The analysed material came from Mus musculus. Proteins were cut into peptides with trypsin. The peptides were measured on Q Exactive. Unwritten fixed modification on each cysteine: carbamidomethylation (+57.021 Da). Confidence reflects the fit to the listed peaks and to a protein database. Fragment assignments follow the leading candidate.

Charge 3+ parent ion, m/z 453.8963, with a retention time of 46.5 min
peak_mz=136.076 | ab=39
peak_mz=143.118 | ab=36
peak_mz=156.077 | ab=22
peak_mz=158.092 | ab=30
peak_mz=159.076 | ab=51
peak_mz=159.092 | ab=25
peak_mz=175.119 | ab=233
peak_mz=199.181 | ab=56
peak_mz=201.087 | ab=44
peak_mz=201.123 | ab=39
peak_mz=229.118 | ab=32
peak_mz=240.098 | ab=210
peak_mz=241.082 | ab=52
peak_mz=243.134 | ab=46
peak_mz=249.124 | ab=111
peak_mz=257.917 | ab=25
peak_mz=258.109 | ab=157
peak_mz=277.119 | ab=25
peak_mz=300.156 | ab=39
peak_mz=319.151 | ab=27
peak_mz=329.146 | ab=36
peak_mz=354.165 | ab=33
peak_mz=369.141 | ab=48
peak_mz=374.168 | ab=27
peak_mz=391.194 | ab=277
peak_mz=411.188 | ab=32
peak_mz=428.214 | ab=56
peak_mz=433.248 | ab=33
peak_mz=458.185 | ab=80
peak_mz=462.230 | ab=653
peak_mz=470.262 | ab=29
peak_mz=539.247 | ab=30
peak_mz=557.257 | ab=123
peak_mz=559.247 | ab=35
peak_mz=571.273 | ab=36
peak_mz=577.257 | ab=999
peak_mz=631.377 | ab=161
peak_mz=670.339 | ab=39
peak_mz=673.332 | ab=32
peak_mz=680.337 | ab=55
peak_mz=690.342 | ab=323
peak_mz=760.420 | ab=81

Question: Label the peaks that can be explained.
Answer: 577.26 y5+ | 462.23 y4+ | 690.34 y6+ | 391.19 y3+ | 175.12 y1+ | 240.10 int(EQ-H2O) | 258.11 int(EQ) | 557.26 b5+ | 458.19 int(AEQE) | 428.21 b4+ | 680.34 precursor++ | 159.08 int(AS) | 243.13 int(EL) | 201.09 int(AE) | 300.16 b3+ | 201.12 int(LD-CO) | 670.34 b6+ | 329.15 int(AEQ) | 143.12 a2+ | 559.25 y5-H2O+ | 411.19 b4-NH3+ | 229.12 int(LD) | 158.09 y1-NH3+ | 539.25 b5-H2O+ | 374.17 y3-NH3+

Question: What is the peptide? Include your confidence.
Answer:
1. VAEQELLDASER | almost certain, 99%

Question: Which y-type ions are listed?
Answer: y1, y3, y4, y5 and y6.

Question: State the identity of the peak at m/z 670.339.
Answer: m/z 670.339 is identified as b6+, representing the first 6 residues (VAEQEL), charge 1+.